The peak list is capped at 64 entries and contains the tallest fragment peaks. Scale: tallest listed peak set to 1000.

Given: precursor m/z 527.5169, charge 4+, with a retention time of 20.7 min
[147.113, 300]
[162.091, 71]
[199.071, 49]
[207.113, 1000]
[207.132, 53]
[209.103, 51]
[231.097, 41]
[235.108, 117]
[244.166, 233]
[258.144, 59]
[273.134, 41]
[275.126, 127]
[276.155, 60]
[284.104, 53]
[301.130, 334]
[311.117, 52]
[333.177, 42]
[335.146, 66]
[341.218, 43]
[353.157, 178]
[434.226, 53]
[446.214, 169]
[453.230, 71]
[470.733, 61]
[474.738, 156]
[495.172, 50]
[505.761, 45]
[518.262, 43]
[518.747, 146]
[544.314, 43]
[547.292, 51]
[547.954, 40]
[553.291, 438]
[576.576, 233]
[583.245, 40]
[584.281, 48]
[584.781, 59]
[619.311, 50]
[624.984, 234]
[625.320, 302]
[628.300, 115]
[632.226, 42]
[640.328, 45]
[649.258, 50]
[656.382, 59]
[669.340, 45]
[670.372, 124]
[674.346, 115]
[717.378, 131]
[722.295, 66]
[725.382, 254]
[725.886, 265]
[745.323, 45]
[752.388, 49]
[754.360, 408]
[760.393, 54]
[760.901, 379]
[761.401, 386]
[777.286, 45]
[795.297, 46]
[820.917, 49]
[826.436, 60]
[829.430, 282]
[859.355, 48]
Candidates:
- SFSQHAGLSSHQRLHTGEK [99%]
Chemical formula: C89H139N31O29; Error: +1.4 ppm; Matched intensity: 55%; Bond coverage: 11 of 18; Protein match: Zinc finger and SCAN domain-containing protein 21 (ZSCAN21, Q9Y5A6); Species: Homo sapiens; Order taken from the database: S3-Q4, G7-L8, H11-H15
Marked peaks:
[147.113, 300] <y1>
[162.091, 71] <?>
[199.071, 49] <?>
[207.113, 1000] <a2>
[207.132, 53] <?>
[209.103, 51] <y4-17^2+>
[231.097, 41] <?>
[235.108, 117] <b2>
[244.166, 233] <?>
[258.144, 59] <y2-18>
[273.134, 41] <?>
[275.126, 127] <?>
[276.155, 60] <y2>
[284.104, 53] <?>
[301.130, 334] <?>
[311.117, 52] <?>
[333.177, 42] <y3>
[335.146, 66] <internal SQH-18>
[341.218, 43] <?>
[353.157, 178] <internal SQH>
[434.226, 53] <y4>
[446.214, 169] <?>
[453.230, 71] <?>
[470.733, 61] <?>
[474.738, 156] <?>
[495.172, 50] <?>
[505.761, 45] <y18^4+>
[518.262, 43] <?>
[518.747, 146] <?>
[544.314, 43] <?>
[547.292, 51] <?>
[547.954, 40] <?>
[553.291, 438] <y9^2+>
[576.576, 233] <?>
[583.245, 40] <?>
[584.281, 48] <?>
[584.781, 59] <?>
[619.311, 50] <?>
[624.984, 234] <y17^3+>
[625.320, 302] <y17^3+ 13C>
[628.300, 115] <?>
[632.226, 42] <?>
[640.328, 45] <y11^2+>
[649.258, 50] <?>
[656.382, 59] <?>
[669.340, 45] <?>
[670.372, 124] <?>
[674.346, 115] <?>
[717.378, 131] <?>
[722.295, 66] <?>
[725.382, 254] <y13^2+>
[725.886, 265] <y13^2+ 13C>
[745.323, 45] <?>
[752.388, 49] <y14-17^2+>
[754.360, 408] <?>
[760.393, 54] <?>
[760.901, 379] <y14^2+>
[761.401, 386] <y14^2+ 13C>
[777.286, 45] <?>
[795.297, 46] <?>
[820.917, 49] <y15-17^2+>
[826.436, 60] <?>
[829.430, 282] <y15^2+>
[859.355, 48] <?>

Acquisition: Taxon: Homo sapiens. Sample conditions: strain: U2OS; treatment: hydroxyurea; time: 2 h; extract: His10-SUMO-2 conjugate purification (denaturing). Proteolysis was carried out with trypsin. MS/MS fragmentation: HCD.